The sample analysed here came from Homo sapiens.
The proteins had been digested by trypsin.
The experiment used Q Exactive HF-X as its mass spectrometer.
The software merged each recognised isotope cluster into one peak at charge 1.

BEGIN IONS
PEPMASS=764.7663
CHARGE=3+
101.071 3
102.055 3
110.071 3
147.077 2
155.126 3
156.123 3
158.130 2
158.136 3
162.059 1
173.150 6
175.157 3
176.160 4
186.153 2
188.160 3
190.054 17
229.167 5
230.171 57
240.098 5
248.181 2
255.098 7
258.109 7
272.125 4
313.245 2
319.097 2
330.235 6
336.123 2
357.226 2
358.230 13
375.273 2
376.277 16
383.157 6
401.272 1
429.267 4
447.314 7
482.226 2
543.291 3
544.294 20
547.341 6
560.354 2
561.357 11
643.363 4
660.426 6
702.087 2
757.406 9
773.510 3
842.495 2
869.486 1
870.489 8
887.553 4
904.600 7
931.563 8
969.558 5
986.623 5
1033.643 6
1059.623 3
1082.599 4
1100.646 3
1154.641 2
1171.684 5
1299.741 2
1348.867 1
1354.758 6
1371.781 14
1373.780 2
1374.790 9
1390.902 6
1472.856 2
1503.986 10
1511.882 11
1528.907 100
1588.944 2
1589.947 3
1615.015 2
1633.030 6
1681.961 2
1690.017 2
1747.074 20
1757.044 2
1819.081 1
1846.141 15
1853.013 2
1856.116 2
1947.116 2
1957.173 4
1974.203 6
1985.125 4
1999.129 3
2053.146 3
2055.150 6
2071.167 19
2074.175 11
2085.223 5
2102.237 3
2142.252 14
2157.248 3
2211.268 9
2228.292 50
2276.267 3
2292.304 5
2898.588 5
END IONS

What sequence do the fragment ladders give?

Precursor m/z = 764.7663, charge = 3+, neutral mass = 2291.277 Da.

Here is the y series, read from the C-terminus and starting from water plus a proton (19.018):
y1 376.277: +357.259 = K(+229.16)
y3 547.341: +171.064 = maybe G + N; order not shown
y4 904.600: +357.259 = K(+229.16)
y5 1033.643: +129.043 = E
y6 1390.902: +357.259 = K(+229.16)
y7 1503.986: +113.084 = L/I
y8 1633.030: +129.044 = E
y9 1747.074: +114.044 = N
y10 1846.141: +99.067 = V
y11 1974.203: +128.062 = Q
The whole peptide (MH+) lies 318.08 above the last y ion, matching a gap that this step does not resolve

b ladder (N-terminus first), start = proton (1.007):
b1 190.054: +189.047 = M(+15.99) with the terminal +42.01
b2 319.097: +129.043 = E

These singly charged ions give only part of the sequence: (ac)-M(ox)EQVNELK(tmt)EK(tmt)[171.064 Da]K(tmt). L is written for L/I.

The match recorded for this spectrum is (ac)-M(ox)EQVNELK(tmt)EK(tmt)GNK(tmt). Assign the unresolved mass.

GN accounts for the 171.064 gap (calc. 171.064).
Peptide mass: 2291.276 Da (calculated).

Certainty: confident
Peak assignments: 101.07: imm. Q | 102.06: imm. E | 162.06: a1 | 190.05: b1 | 230.17: cleaved tag | 255.10: b2-CH4SO | 319.10: b2 | 376.28: y1 | 383.16: b3-CH4SO | 482.23: b4-CH4SO | 547.34: y3 | 904.60: y4 | 1033.64: y5 | 1390.90: y6 | 1503.99: y7 | 1615.02: y8-H2O | 1633.03: y8 | 1681.96: b10-CH4SO | 1747.07: y9 | 1846.14: y10 | 1853.01: b12-CH4SO | 1957.17: y11-NH3 | 1974.20: y11 | 2085.22: y12-H2O